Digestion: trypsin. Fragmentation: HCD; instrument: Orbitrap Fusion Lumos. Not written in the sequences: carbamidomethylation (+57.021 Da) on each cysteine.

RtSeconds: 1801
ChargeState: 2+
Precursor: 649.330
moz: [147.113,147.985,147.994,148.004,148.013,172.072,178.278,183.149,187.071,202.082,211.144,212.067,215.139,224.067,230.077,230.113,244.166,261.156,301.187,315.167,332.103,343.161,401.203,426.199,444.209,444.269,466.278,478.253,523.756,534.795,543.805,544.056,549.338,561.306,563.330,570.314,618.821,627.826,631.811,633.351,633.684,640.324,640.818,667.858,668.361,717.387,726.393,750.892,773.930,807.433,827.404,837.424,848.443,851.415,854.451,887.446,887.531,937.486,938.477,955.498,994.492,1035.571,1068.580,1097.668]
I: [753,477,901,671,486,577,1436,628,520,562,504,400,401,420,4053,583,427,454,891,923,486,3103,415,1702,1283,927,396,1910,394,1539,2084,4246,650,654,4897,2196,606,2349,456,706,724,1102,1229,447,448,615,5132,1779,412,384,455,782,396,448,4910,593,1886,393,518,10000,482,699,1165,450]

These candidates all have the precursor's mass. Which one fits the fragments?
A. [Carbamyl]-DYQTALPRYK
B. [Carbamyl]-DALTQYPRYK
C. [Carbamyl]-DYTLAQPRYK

[Carbamyl]-DALTQYPRYK, listed as B. Looking at matched b and y ions, we get 4 for A, 13 for B and 4 for C.

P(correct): 85%
Peak identities:
m/z 147.113: y1
m/z 202.082: a2
m/z 212.067: b2-H2O
m/z 215.139: internal LT
m/z 230.077: b2
m/z 230.113: internal TQ
m/z 315.167: a3
m/z 343.161: b3
m/z 426.199: b4-H2O
m/z 444.209: b4
m/z 466.278: y3
m/z 478.253: y7^2
m/z 534.795: y8^2
m/z 561.306: y9-H2O^2
m/z 563.330: y4
m/z 570.314: y9^2
m/z 640.324: precursor-H2O^2
m/z 640.818: precursor-NH3^2
m/z 726.393: y5
m/z 837.424: y6-NH3
m/z 854.451: y6
m/z 937.486: y7-H2O
m/z 938.477: y7-NH3
m/z 955.498: y7
m/z 1068.580: y8